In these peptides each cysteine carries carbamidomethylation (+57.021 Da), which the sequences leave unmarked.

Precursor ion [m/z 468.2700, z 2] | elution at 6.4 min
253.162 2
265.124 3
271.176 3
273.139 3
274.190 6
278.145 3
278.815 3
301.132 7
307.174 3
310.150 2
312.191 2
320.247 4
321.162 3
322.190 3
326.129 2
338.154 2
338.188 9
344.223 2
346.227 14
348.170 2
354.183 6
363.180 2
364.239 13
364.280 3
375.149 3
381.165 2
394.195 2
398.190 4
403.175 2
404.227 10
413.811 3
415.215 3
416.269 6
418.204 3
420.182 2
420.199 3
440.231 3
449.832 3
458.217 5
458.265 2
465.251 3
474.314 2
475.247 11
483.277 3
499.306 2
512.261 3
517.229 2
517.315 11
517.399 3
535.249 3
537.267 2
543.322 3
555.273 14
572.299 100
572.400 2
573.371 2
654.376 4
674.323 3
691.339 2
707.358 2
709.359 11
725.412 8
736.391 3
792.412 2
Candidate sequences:
#1 LLHPHYR: 95%
Modified residues: none | Calculated monoisotopic mass: 934.5137 Da | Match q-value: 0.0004 | Measured neutral mass: 934.525 Da | Residues whose order the peaks leave open: Y6-R7
Annotated peaks: internal HY-CO 273.139, y4-NH3++ 278.145, internal HY 301.132, y2-NH3 321.162, y2 338.188, b3-H2O 346.227, b3 364.239, internal PHY 398.190, y3-NH3 458.217, y3 475.247, internal HPHY 535.249, y4-NH3 555.273, y4 572.299, y5 709.359

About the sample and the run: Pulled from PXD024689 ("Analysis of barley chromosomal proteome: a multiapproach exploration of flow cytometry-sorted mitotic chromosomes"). The sample material stems from Hordeum vulgare. The sample: strain: Morex. Enzyme: trypsin. The instrument used was maXis.